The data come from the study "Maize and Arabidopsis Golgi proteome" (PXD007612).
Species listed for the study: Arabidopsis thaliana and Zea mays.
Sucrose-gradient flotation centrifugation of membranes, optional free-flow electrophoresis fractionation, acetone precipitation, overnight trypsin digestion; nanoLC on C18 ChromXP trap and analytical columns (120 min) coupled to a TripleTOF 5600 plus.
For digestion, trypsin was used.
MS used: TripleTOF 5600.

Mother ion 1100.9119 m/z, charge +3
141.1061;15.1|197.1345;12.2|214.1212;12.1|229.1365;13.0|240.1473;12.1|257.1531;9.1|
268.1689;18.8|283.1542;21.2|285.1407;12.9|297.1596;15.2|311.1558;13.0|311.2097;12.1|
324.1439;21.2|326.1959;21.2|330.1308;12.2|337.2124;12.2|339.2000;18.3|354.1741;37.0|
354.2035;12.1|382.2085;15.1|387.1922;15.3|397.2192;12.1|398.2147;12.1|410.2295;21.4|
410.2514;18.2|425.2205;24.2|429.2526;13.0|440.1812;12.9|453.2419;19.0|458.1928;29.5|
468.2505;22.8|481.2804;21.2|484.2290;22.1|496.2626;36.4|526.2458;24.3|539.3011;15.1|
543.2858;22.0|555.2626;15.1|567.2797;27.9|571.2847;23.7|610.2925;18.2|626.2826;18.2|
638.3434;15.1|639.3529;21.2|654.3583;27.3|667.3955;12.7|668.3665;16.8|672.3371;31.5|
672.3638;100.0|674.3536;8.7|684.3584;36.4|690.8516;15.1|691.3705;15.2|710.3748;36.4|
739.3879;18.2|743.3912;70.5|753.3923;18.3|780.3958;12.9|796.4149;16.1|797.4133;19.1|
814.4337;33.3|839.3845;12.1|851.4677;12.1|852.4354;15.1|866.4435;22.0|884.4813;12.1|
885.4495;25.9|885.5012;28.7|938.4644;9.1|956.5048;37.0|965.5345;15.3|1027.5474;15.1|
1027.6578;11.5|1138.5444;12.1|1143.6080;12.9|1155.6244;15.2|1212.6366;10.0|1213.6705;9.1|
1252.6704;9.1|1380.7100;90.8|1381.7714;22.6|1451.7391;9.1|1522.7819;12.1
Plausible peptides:
1. NVEDLILSVGSGGGAAPVAAAAPAGGAAAAAAPAVEEK, high, 90%
PTMs: none
Precursor mass error: +4.3 ppm
Order not shown by the fragments: N1-V2, E3-D4, V9-A20, P23-A24, G26-A27, P33-K38
Ion assignments:
mz,ion
672.3638,y6
743.3912,y7
814.4337,y8
885.4495,y9
956.5048,y10
1027.5474,y11
1155.6244,y13
1212.6366,y14
1380.7100,y16
690.8516,y16 2+
1451.7391,y17
1522.7819,y18
1252.6704,y31 2+
214.1212,b2
458.1928,b4
571.2847,b5
684.3584,b6
797.4133,b7
884.4813,b8
387.1922,y3-H2O
654.3583,y6-H2O
796.4149,y8-H2O
938.4644,y10-H2O
1138.5444,y13-NH3
753.3923,y18-NH3 2+
440.1812,b4-H2O
780.3958,b7-NH3
866.4435,b8-H2O
965.5345,b9-H2O
543.2858,a5
268.1689,internal APV
297.1596,internal GAAP
339.2000,internal AAPV
354.1741,internal PAGGA
425.2205,internal PAGGAA
481.2804,internal PVAAAA
526.2458,internal PAVEE